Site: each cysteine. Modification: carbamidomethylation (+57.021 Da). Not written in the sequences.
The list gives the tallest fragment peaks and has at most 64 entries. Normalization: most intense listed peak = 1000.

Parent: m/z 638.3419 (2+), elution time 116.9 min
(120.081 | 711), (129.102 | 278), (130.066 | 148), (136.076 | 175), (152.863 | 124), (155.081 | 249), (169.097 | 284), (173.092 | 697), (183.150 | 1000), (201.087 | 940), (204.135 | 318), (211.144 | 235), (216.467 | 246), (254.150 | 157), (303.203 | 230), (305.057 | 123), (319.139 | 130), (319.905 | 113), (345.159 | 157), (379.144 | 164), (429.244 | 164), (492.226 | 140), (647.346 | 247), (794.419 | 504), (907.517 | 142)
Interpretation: AEAPIFACLVGK
Estimated confidence: almost certain, 99%
Molecular formula: C58H94N14O16S; Monoisotopic mass: 1274.6693 Da; Error: -0.0 ppm; Matched intensity: 79%; Bonds covered: 6 of 11; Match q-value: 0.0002; Protein match: Peptidase B (pepB, B4EZU1); Protein's organism: Proteus mirabilis; Observed mass: 1274.669 Da; Order not shown by the fragments: A1-E2, A3-P4, A7-L9, G11-K12
Matched peaks: 120.081 = imm F, 129.102 = y(1)-H2O, 169.097 = int. AP, 173.092 = a(2), 183.150 = int. PI-CO, 201.087 = b(2), 204.135 = y(2), 211.144 = int. PI, 303.203 = y(3), 345.159 = int. ACL, 379.144 = int. FAC, 492.226 = int. IFAC, 647.346 = y(6), 794.419 = y(7), 907.517 = y(8)

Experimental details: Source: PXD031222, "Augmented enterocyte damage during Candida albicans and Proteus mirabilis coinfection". Organisms in this study: Candida albicans and Proteus mirabilis HI4320. Sample details: strain: HI4320; medium: KBM cell culture medium; treatment: none (unconditioned medium); time: 5 h. enzyme=trypsin. The instrument in this experiment was Q Exactive HF.